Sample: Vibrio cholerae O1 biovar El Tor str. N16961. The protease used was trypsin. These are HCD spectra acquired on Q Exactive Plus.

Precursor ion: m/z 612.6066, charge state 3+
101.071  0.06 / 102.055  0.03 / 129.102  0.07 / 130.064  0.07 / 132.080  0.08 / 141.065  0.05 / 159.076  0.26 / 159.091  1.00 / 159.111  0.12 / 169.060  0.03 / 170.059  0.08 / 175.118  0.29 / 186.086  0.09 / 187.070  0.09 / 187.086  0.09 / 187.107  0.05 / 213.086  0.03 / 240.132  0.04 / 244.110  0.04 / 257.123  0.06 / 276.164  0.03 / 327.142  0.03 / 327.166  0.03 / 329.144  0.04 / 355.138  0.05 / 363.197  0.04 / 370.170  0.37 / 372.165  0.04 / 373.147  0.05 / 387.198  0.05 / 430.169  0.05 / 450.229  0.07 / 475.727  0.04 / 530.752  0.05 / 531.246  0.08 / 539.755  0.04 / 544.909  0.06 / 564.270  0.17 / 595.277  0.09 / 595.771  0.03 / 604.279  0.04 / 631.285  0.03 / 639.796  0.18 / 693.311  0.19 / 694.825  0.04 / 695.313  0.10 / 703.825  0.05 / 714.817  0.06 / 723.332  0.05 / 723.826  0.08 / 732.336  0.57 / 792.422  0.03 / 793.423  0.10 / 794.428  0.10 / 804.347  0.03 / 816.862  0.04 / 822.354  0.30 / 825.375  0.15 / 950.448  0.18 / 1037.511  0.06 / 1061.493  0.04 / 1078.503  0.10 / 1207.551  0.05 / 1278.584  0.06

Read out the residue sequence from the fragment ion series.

Neutral mass 1834.798 Da (precursor m/z 612.6066, 3+).

Start at 19.018 (water plus a proton) and follow the y series from the C-terminus:
y1 175.118: +156.100 = R
y2 276.164: +101.046 = T
y3 363.197: +87.033 = S
y4 450.229: +87.032 = S
y5 564.270: +114.041 = N
y6 693.311: +129.041 = E
y7 822.354: +129.043 = E
y8 950.448: +128.094 = K
y9 1078.503: +128.055 = Q
y10 1207.551: +129.048 = E
y11 1278.584: +71.033 = A
From the final y ion to the whole peptide (MH+): 557.22 = a gap (residues unknown)

Take a proton (1.007) as the start and read the b series from the N-terminus:
b(n) 187.070: +186.063 = maybe W, or A + D, or E + G; order not shown
b(n) 373.147: +186.077 = W
b(n) 430.169: +57.022 = G

Across the two ladders, b 430.169 to the complement of y 1278.584: 128.06 = Q

Putting the steps together: <186.063>WGQAEQKEENSSTR. This is not a full sequence.

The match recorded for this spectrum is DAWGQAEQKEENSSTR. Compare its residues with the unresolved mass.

DA weighs 186.064, for the gap of 186.063.
The whole peptide comes to 1834.808 Da, against 1834.798 measured.

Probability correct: 0.99
Ion assignments: 101.071 [imm. Q]; 102.055 [imm. E]; 159.076 [a(2)]; 159.091 [imm. W]; 169.060 [b(2)-H2O]; 175.118 [y(1)]; 186.086 [int GQ]; 187.070 [b(2)]; 257.123 [int GQA]; 276.164 [y(2)]; 329.144 [int QAE]; 355.138 [b(3)-H2O]; 363.197 [y(3)]; 372.165 [int WGQ]; 373.147 [b(3)]; 430.169 [b(4)]; 450.229 [y(4)]; 475.727 [y(8) 2+]; 530.752 [y(9)-H2O 2+]; 531.246 [y(9)-NH3 2+]; 539.755 [y(9) 2+]; 564.270 [y(5)]; 595.277 [y(10)-H2O 2+]; 604.279 [y(10) 2+]; 631.285 [y(11)-NH3 2+]; 639.796 [y(11) 2+]; 693.311 [y(6)]; 694.825 [y(12)-H2O 2+]; 695.313 [y(12)-NH3 2+]; 703.825 [y(12) 2+]; 723.332 [y(13)-H2O 2+]; 723.826 [y(13)-NH3 2+]; 732.336 [y(13) 2+]; 804.347 [y(7)-H2O]; 816.862 [y(14)-NH3 2+]; 822.354 [y(7)]; 825.375 [y(14) 2+]; 950.448 [y(8)]; 1078.503 [y(9)]; 1207.551 [y(10)]; 1278.584 [y(11)]